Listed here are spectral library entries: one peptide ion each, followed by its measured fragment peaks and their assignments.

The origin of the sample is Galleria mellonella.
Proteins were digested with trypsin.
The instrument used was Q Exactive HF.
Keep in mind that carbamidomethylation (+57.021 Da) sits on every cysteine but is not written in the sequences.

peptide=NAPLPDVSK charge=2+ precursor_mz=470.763
200.140=2
211.145=14
213.087=19
216.135=3 <y2-H2O>
219.149=5
221.093=3
223.108=43
224.109=6
230.114=10
234.145=12 <y2>
244.166=10
247.145=2
249.087=3
249.160=5
251.103=10
278.153=4
282.182=7 <int APL>
283.145=2
283.177=8
284.161=3
301.188=9
312.156=18 <int PDV>
333.214=14 <y3>
341.221=9
371.194=2
378.220=8 <y7²⁺>
381.177=3
397.204=3
399.191=8 <int PDVS>
405.218=2
410.202=2
414.224=3
414.273=9
417.201=2
423.223=3 <int PLPD>
424.220=2
437.220=2
448.239=5 <y4>
450.728=3
458.250=2
463.271=9
494.299=2
522.293=5 <int PLPDV>
527.286=6 <y5-H2O>
543.336=2
545.294=100 <y5>
561.339=6
576.356=11
586.310=2
592.238=2
609.325=3 <int PLPDVS>
635.317=2
658.378=13 <y6>
660.409=23
665.294=3
689.441=13
701.346=2
737.417=2 <y7-H2O>
755.305=2
755.431=32 <y7>
819.401=2
836.446=3
837.453=3
839.396=3
Confidence in the match: 0.90

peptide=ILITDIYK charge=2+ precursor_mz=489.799
200.140=5
200.185=11
201.124=10 <int DI-CO>
211.146=3
215.140=9 <int IT>
217.082=7 <int TD>
217.136=7
219.151=3
227.114=4
227.176=43 <b2>
227.198=3
228.136=4
229.119=6 <int DI>
233.166=6
235.107=11
248.160=2
249.160=14 <int IY-CO>
255.146=8
262.151=3
272.172=16
273.136=3
277.156=8 <int IY>
284.198=3
292.166=9 <y2-H2O>
293.113=4
302.172=3
310.177=53 <y2>
312.156=22 <int ITD-H2O>
328.190=3
330.167=60 <int ITD>
340.200=4
371.240=6
392.180=4 <int DIY>
397.245=5
415.256=21
423.261=20 <y3>
425.244=6
427.163=4
443.251=30 <int LITD>
448.211=4
453.280=3
482.272=4
493.228=12 <int TDIY>
508.286=3
524.307=3
528.339=4
538.285=14 <y4>
556.325=17
572.216=3
576.372=3
578.322=5
588.771=3
606.313=6
639.337=48 <y5>
671.351=5
724.371=3
734.406=6 <y6-H2O>
735.419=9
746.388=3
752.421=100 <y6>
754.441=11
838.458=3
865.506=36 <y7>
941.804=3
Confidence in the match: 0.99

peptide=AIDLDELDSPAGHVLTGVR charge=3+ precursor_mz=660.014
200.140=9
201.124=37 <int ID-CO>
202.083=13
203.104=10
215.139=9 <int LT>
217.082=9 <int DE-CO>
225.124=6
227.176=11
229.119=36 <int ID>
232.140=8
245.077=33 <int DE>
248.162=19
260.198=9
274.187=8 <y2>
283.145=7
300.156=60 <b3>
331.209=11 <y3>
340.153=8 <int LDE-H2O>
344.146=27 <int DLD>
358.161=20 <int LDE>
373.180=9
419.748=8 <y8²⁺>
432.257=20 <y4>
445.196=7 <int ELDS>
452.183=6
455.173=8
473.188=21 <int DLDE>
503.794=48 <y10²⁺>
535.248=13
545.341=37 <y5>
547.313=50 <y11²⁺>
560.223=7
571.358=9
604.826=23 <y12²⁺>
644.414=35 <y6>
672.332=9
684.434=22
701.380=6
709.400=10
717.384=7 <y14-NH3²⁺>
725.881=7 <y14²⁺>
726.390=13
762.379=13
775.401=7
781.469=15 <y7>
783.390=18 <y15²⁺>
810.429=11
810.937=15
833.463=12
838.492=38 <y8>
840.447=11
860.954=11
897.462=18 <y17²⁺>
899.907=7
909.533=20 <y9>
946.480=7
982.550=7
1006.583=100 <y10>
1033.534=10
1034.536=17
1093.620=39 <y11>
1204.639=8
1208.641=39 <y12>
1321.714=11 <y13>
Confidence in the match: 0.99

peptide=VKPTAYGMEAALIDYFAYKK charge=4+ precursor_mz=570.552
201.088=12 <int EA>
227.176=7 <int LI>
228.135=6
228.172=9 <b2>
229.119=7 <int ID>
233.095=7 <int ME-CO>
251.103=10 <int DY-CO>
252.134=15 <int PTA-H2O>
256.166=15 <int AAL>
261.091=9 <int ME>
270.145=19 <int PTA>
272.124=15 <int EAA>
275.209=20 <y2>
279.097=8 <int DY>
283.146=7 <int YF-CO>
292.132=7 <int AYG>
292.166=22 <int YK>
311.142=7 <int YF>
316.693=7
318.113=10 <int GME>
339.204=8
342.205=9 <int LID>
367.197=7
382.178=11 <int YFA>
386.722=8
405.213=11
408.223=6
426.167=17 <int DYF>
426.235=22
433.211=14 <int PTAY>
438.272=23 <y3>
467.739=11 <y7²⁺>
472.218=7
480.283=8 <b5-NH3>
490.232=8 <int PTAYG>
497.205=24 <int DYFA>
497.311=6 <b5>
509.311=27 <y4>
524.281=18 <y8²⁺>
545.270=7
580.820=15 <y9²⁺>
589.302=7
616.346=7 <y10²⁺>
618.325=8
621.271=7 <int PTAYGM>
646.322=16
651.860=13 <y11²⁺>
656.378=27 <y5>
703.381=8
707.881=6
716.382=8 <y12²⁺>
716.876=8
717.392=24 <b7>
750.318=12
799.452=7
819.444=37 <y6>
848.430=8 <b8>
934.468=100 <y7>
977.471=7 <b9>
1047.552=70 <y8>
1050.550=6
1160.640=29 <y9>
1231.670=18 <y10>
1302.711=11 <y11>
Confidence in the match: 0.99

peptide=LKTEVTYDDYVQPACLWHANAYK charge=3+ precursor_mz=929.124
201.124=15 <int VT>
204.087=14
213.088=14 <int TE-H2O>
231.098=17 <int TE>
233.165=70
242.187=19 <b2>
258.144=12
259.093=19
261.160=52
265.119=12 <int TY>
310.177=14 <y2>
315.167=11
326.174=13
329.128=13 <int PAC>
389.146=12
390.204=21
394.127=14 <int YDD>
495.182=11
495.256=15 <y4>
566.292=24 <y5>
571.347=12 <b5>
580.269=11
581.783=13 <y9²⁺>
603.278=13
665.824=29 <y11²⁺>
703.357=47 <y6>
713.838=13
720.847=14
721.343=25 <y12-NH3²⁺>
733.424=46
790.449=27
791.439=13
835.449=11 <b7>
836.395=18
872.400=11 <y7-NH3>
889.436=29 <y7>
902.954=25
950.475=13 <b8>
952.426=11
982.000=12
998.473=15
1002.517=14 <y8>
1021.472=17
1046.544=30
1047.565=31
1048.553=13
1065.517=25 <b9>
1072.505=15
1162.545=23 <y9>
1196.560=16
1228.571=29 <b10>
1233.597=18 <y10>
1309.630=14 <b11-H2O>
1313.628=16 <y11-NH3>
1314.636=19 <y11-NH3 M+1>
1327.640=12 <b11>
1330.638=100 <y11>
1380.664=12
1438.671=11 <b12-NH3>
1441.665=31 <y12-NH3>
1455.711=17 <b12>
1458.719=24 <y12>
1460.739=11
1557.775=12 <y13>
Confidence in the match: 0.90